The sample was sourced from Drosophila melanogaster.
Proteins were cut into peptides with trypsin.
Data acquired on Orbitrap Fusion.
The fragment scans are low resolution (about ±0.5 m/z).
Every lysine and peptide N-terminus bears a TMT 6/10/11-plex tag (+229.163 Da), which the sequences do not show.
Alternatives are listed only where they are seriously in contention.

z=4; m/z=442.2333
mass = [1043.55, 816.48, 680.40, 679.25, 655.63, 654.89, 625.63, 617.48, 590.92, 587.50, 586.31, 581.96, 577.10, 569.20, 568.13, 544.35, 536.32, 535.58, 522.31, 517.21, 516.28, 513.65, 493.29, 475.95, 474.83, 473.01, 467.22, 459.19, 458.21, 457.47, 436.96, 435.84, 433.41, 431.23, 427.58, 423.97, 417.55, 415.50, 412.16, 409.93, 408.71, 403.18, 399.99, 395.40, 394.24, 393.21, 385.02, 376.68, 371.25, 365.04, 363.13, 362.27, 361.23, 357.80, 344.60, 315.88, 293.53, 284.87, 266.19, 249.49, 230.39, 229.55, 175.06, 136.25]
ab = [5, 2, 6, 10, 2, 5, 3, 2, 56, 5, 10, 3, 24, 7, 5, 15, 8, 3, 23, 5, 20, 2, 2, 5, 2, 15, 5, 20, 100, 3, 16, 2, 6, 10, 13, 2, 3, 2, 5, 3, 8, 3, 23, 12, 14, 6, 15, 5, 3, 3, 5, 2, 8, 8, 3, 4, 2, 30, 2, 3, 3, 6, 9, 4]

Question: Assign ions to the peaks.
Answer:
ion	m/z
y1	175.06
y2	361.23
y3	458.21
y3^2	229.55
y4	586.31
y7^2	475.95
y8^2	544.35
b3	516.28
b4	679.25
b5^2	408.71
b6^2	473.01
b7	1043.55
b7^2	522.31
b8^2	590.92
b8^3	394.24
y4-NH3	569.20
a2	431.23
b9^3 or y10^3	436.96
b3 isotope	517.21
y4 isotope	587.50
b4 isotope	680.40

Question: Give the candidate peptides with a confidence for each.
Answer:
1) QTGYHQVHQPWR (0.99)

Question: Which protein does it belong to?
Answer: Vitellogenin-2 (Yp2, P02844), residues 420 to 431 (not unique: other genes encoding it, 1).

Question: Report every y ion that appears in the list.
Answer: y1, y2, y3, y4, y7 and y8.

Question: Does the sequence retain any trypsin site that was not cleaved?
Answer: No, none.

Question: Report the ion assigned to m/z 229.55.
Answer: The signal at m/z 229.55 corresponds to y3^2, namely the last 3 residues (PWR), charge 2+.